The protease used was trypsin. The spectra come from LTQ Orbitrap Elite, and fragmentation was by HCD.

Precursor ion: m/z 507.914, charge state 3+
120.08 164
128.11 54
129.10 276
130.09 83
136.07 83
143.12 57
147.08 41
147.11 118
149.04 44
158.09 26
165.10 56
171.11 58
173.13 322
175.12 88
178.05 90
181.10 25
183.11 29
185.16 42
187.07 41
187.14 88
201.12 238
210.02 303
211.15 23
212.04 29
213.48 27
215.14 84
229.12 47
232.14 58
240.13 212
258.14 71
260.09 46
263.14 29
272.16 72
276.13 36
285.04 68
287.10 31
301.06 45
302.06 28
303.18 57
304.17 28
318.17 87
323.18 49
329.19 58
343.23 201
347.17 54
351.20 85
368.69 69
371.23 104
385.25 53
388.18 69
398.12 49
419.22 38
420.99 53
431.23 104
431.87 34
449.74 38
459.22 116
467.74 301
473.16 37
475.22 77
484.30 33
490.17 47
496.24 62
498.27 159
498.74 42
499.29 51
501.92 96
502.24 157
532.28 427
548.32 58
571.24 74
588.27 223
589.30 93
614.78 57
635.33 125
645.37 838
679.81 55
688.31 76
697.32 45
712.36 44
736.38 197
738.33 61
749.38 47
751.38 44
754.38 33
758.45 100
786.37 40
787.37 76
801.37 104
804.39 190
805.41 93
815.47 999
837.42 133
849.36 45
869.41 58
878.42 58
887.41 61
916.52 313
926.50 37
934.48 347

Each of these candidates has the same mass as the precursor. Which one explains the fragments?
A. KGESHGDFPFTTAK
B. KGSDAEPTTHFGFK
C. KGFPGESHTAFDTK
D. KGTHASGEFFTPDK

B - KGSDAEPTTHFGFK. b and y ions matched in the spectrum: 3 for A, 18 for B, 3 for C and 4 for D.

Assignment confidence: very high
Ion assignments: {"y1+": 147.11, "y3+": 351.20, "y4+": 498.27, "y5+": 635.33, "y5++": 318.17, "y6+": 736.38, "y6++": 368.69, "y7+": 837.42, "y7++": 419.22, "y8+": 934.48, "y8++": 467.74, "y13++": 697.32, "b4+": 388.18, "b5+": 459.22, "b8+": 786.37, "b9+": 887.41, "b12++": 614.78, "b13++": 688.31, "y1-H2O+": 129.10, "y1-NH3+": 130.09, "b6-NH3+": 571.24, "b13-NH3++": 679.81, "p-H2O+++": 501.92, "p-NH3+++": 502.24, "int GSD": 260.09, "Imm-F": 120.08}